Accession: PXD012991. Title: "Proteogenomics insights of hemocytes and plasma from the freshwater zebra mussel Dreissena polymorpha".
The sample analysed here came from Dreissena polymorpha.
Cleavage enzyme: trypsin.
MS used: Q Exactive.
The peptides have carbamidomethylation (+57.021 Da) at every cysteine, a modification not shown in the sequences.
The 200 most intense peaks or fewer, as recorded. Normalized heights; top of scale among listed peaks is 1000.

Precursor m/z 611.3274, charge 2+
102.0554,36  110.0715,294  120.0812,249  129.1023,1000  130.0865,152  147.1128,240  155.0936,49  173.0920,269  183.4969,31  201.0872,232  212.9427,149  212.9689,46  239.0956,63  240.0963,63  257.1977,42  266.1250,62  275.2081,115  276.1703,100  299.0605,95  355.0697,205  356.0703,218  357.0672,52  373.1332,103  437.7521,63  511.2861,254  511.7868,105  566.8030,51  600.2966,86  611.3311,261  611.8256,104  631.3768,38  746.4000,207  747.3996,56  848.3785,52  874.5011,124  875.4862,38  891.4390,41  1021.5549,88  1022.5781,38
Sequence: AEFKDEQVKK
Conf.: 0.99
Other possibilities: nothing close
Mods: none
Molecular formula: C54H88N14O18
Monoisotopic mass: 1220.6401 Da
Mass error: +0.1 ppm
Share of listed intensity explained: 70%
Bond coverage: 7 of 9
Protein: Uncharacterized protein (DPMN_131656, A0A9D4FRV3)
Residues: 176-185
Precursor neutral mass: 1220.640 Da
Identified fragments: [(129.1023, "y1-H2O"), (173.0920, "a2"), (611.3311, "prec++"), (511.2861, "y8++"), (120.0812, "F immonium"), (147.1128, "y1"), (201.0872, "b2"), (746.4000, "y6"), (130.0865, "y1-NH3"), (874.5011, "y7"), (275.2081, "y2"), (511.7868, "y8++ M+1"), (373.1332, "internal DEQ"), (276.1703, "internal FK"), (1021.5549, "y8"), (437.7521, "y7++"), (747.3996, "y6 M+1"), (848.3785, "b7"), (566.8030, "y9-H2O++"), (257.1977, "y2-H2O"), (631.3768, "y5"), (102.0554, "E immonium")]